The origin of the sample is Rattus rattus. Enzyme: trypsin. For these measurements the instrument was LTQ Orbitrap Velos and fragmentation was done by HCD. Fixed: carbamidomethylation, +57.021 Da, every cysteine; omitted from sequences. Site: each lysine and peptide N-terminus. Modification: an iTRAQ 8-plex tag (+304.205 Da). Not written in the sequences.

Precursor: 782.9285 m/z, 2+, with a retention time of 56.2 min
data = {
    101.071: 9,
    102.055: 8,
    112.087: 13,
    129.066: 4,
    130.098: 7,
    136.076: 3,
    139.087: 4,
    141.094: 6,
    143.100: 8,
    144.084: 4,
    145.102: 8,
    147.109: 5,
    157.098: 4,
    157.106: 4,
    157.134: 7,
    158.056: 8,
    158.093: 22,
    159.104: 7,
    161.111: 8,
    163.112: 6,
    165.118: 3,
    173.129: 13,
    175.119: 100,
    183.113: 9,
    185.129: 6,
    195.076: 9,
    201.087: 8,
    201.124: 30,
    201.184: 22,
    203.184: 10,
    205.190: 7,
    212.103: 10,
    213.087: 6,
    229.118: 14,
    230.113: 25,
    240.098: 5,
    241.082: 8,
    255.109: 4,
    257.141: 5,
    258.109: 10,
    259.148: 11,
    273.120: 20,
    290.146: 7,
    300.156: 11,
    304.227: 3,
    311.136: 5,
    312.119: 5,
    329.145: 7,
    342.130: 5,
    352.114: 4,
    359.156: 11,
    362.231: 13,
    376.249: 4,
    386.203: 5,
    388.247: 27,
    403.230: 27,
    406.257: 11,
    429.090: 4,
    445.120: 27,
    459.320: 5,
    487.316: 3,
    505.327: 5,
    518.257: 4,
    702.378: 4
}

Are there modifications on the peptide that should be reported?
No.

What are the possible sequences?
TVTQEALDLDR
Confidence in the match: secure, 99%

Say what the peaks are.
175.119 = y1; 290.146 = y2; 403.230 = y3; 518.257 = y4; 702.378 = y6; 406.257 = b1; 505.327 = b2; 157.106 = y1-H2O; 158.093 = y1-NH3; 273.120 = y2-NH3; 386.203 = y3-NH3; 487.316 = b2-H2O; 300.156 = int. ALD; 311.136 = int. QEA-H2O; 329.145 = int. QEA; 359.156 = int. TQE; 101.071 = imm(Q); 102.055 = imm(E); 112.087 = imm(R-NH3)

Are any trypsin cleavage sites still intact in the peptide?
Zero missed sites.

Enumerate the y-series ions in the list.
y1, y2, y3, y4 and y6.

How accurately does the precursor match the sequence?
Calculated m/z: 782.9278; error: +0.9 ppm.

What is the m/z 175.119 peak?
At m/z 175.119: y1, corresponding to the last residue (R), charge 1+.